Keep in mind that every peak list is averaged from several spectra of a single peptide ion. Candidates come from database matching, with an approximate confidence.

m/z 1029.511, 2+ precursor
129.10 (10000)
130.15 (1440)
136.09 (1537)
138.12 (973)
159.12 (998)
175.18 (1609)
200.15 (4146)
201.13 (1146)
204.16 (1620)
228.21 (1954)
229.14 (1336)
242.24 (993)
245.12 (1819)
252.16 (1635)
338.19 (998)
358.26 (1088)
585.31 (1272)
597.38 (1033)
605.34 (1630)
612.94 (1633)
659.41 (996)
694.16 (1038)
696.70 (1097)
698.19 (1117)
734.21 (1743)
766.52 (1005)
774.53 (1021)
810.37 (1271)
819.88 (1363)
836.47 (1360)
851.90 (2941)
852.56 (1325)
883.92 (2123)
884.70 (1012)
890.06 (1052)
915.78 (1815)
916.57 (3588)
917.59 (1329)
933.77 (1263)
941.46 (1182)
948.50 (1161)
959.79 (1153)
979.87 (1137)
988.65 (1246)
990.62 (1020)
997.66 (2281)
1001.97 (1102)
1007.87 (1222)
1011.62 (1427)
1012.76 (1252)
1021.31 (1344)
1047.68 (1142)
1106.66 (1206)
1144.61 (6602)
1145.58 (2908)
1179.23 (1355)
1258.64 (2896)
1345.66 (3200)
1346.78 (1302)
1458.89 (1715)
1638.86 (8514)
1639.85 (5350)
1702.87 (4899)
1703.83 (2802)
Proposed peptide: NLKPM[Oxidation]ISNPMSTYNLYR
Chance of being right: 99%
Runners-up: n/a
Molecular formula: C90H144N24O27S2 | Theoretical neutral mass: 2057.0074 Da | Backbone bonds with an ion: 9 of 16
Fragment assignments: [(175.18, "y1"), (916.57, "y7"), (1047.68, "y8"), (1144.61, "y9"), (1258.64, "y10"), (1345.66, "y11"), (1458.89, "y12"), (1702.87, "y14"), (228.21, "b2"), (1011.62, "b9"), (200.15, "a2"), (338.19, "y2 or b3-H2O"), (136.09, "imm(Y)"), (917.59, "y7 M+1"), (1145.58, "y9 M+1"), (1346.78, "y11 M+1")]

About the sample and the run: In terms of species, the sample is from Zea mays. Fragmented using HCD. The fragment scans are low resolution (about ±0.5 m/z).